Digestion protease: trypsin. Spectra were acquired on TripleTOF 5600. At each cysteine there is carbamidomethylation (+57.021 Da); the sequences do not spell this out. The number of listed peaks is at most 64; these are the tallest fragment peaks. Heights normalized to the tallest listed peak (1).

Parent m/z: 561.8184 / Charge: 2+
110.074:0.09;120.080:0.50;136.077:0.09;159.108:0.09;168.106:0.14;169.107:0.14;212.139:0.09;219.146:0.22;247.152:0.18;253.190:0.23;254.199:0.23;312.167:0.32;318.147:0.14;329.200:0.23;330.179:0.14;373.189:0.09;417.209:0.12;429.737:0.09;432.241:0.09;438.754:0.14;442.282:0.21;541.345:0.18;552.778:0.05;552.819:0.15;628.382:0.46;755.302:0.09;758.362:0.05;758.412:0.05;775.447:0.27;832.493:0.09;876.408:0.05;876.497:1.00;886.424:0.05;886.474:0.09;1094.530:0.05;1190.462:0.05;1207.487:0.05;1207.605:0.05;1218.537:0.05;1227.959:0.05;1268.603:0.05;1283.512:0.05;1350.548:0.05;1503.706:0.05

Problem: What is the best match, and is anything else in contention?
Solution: FVTFSVIGPR [0.99]

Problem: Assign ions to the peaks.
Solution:
876.497  y8
120.080  imm F
628.382  y6
312.167  y3-17
775.447  y7
329.200  y3
219.146  a2
442.282  y4
541.345  y5
552.819  p-18(2+)
330.179  b3-18
438.754  y8(2+)
758.412  y7-17

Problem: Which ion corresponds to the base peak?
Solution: That's y8 at m/z 876.497, in other words the last 8 residues (TFSVIGPR), charge 1+.

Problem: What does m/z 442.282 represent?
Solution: The peak at m/z 442.282 comes from y4, that is, the last 4 residues (IGPR), charge 1+.

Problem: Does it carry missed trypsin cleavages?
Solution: No site was missed.